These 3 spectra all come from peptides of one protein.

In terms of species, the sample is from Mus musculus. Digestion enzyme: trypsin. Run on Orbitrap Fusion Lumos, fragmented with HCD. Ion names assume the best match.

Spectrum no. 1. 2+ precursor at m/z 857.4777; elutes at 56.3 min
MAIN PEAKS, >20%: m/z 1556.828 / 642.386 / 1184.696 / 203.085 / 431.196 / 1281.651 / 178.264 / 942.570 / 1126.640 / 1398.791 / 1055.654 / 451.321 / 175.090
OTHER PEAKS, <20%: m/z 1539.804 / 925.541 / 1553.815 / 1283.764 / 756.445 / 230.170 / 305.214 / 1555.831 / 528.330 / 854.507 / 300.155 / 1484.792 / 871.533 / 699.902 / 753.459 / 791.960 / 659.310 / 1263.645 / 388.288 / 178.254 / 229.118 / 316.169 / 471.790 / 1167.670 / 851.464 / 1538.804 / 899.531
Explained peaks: y1+ at 451.321; y4+ at 871.533; y5+ at 942.570; y6+ at 1055.654; y6++ at 528.330; y7+ at 1184.696; y8+ at 1283.764; y8++ at 642.386; y9+ at 1398.791; y9++ at 699.902; y10++ at 756.445; y11++ at 791.960; b2+ at 203.085; b3+ at 316.169; b4+ at 431.196; b6+ at 659.310; b11+ at 1263.645; y3-NH3+ at 753.459; y4-NH3+ at 854.507; y5-NH3+ at 925.541; y7-NH3+ at 1167.670; a2+ at 175.090; int(LD) at 229.118; int(ALD) at 300.155; cleaved tag at 305.214
Possible peptides:
1) MALDVEIATYRK(tmtpro) - 99%

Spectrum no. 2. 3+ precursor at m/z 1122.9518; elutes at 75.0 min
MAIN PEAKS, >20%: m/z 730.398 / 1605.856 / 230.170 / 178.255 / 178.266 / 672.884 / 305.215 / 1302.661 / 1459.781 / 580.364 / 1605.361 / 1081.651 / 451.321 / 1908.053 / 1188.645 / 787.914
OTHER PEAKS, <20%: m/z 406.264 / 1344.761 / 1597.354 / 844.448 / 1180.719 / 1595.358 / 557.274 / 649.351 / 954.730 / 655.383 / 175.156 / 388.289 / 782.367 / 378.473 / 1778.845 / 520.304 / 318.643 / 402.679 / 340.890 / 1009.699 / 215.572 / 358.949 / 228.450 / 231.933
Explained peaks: y1+ at 451.321; y2+ at 580.364; y7+ at 1188.645; y8+ at 1344.761; y8++ at 672.884; y9+ at 1459.781; y9++ at 730.398; y10++ at 787.914; y11++ at 844.448; b1+ at 406.264; b2+ at 520.304; b3+ at 649.351; b4+ at 1081.651; b5+ at 1180.719; b6++ at 655.383; b11+ at 1908.053; cleaved tag at 305.215
Possible peptides:
1) (tmtpro)-TNEK(tmtpro)VELQELN(deam)DRFANYIEK(tmtpro) - 99%

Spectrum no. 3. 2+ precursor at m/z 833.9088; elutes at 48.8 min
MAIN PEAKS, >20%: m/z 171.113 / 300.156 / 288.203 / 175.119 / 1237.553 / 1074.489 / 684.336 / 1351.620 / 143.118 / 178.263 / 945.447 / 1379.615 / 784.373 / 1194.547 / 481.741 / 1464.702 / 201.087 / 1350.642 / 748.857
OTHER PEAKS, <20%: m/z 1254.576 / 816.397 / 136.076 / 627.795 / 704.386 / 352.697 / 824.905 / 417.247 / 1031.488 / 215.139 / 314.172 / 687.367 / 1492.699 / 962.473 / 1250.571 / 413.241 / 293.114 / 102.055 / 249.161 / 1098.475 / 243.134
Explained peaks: y1+ at 175.119; y2+ at 288.203; y3+ at 417.247; y5+ at 704.386; y7+ at 962.473; y7++ at 481.741; y9+ at 1254.576; y9++ at 627.795; y10++ at 684.336; y11++ at 748.857; y12++ at 784.373; b2+ at 171.113; b3+ at 300.156; b4+ at 413.241; b10+ at 1250.571; b11+ at 1379.615; b12+ at 1492.699; y5-NH3+ at 687.367; y6-NH3+ at 816.397; y7-NH3+ at 945.447; y8-NH3+ at 1074.489; y9-NH3+ at 1237.553; y10-NH3+ at 1350.642; a2+ at 143.118; a11+ at 1351.620; a12+ at 1464.702; prec-H2O++ at 824.905; int(AE) at 201.087; int(EL-CO) at 215.139; int(EL) at 243.134; int(YE) at 293.114; int(AEL) at 314.172; imm E at 102.055; imm Y at 136.076
Possible peptides:
1) VAELYEEEMRELR - 99%

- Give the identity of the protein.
  Desmin (Des, P31001).

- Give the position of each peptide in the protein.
  TNEKVELQELNDRFANYIEK (105-124), VAELYEEEMRELR (150-162), MALDVEIATYRK (395-406).

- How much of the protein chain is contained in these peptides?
  Residue count: 45 covered of 469 total (10%).